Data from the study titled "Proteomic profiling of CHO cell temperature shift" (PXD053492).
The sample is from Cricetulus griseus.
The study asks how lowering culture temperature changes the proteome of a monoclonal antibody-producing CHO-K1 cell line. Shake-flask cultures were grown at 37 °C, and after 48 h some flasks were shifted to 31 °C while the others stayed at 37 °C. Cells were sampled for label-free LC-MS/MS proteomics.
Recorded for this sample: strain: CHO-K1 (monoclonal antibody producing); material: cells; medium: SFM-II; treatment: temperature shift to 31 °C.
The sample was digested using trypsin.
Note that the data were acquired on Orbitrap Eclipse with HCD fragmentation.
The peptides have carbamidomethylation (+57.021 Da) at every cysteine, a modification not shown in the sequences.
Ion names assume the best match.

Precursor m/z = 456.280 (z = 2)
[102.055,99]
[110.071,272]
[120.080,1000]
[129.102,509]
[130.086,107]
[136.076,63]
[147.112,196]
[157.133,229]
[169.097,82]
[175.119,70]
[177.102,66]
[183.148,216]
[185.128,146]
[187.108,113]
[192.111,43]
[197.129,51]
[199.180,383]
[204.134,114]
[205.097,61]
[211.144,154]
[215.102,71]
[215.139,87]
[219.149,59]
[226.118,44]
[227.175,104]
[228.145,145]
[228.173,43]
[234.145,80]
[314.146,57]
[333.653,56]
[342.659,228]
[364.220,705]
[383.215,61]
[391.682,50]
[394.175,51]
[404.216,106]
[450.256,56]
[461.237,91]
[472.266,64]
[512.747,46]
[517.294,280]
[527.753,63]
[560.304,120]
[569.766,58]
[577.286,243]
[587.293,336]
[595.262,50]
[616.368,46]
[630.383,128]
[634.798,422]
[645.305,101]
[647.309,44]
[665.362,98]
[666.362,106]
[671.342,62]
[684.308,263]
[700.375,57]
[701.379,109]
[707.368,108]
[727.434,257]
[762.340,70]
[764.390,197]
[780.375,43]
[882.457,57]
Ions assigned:
| m/z | ion |
|---|---|
| 147.112 | y1 |
| 204.134 | y2 |
| 404.216 | y4 |
| 517.294 | y5 |
| 630.383 | y6 |
| 727.434 | y7 |
| 364.220 | y7++ |
| 185.128 | b2 |
| 129.102 | y1-H2O |
| 130.086 | y1-NH3 |
| 187.108 | y2-NH3 |
| 157.133 | a2 |
| 102.055 | Imm-E |
Best candidate: LAPLLAEGK
Probability correct: 90%
Other candidates: AIPLALEGK (10%)
Modifications: none | Molecular formula: C42H74N10O12 | Calculated monoisotopic mass: 910.5488 Da | Cleavages seen: 6 of 8 | Stretches of unproven order: L1-A2, A6-E7
Likely co-fragmented peptide: RAPFDLFENKK/3 at m/z 455.58, with b2 228.145, b4 472.266, b5 587.293, y5 665.362, b6 700.375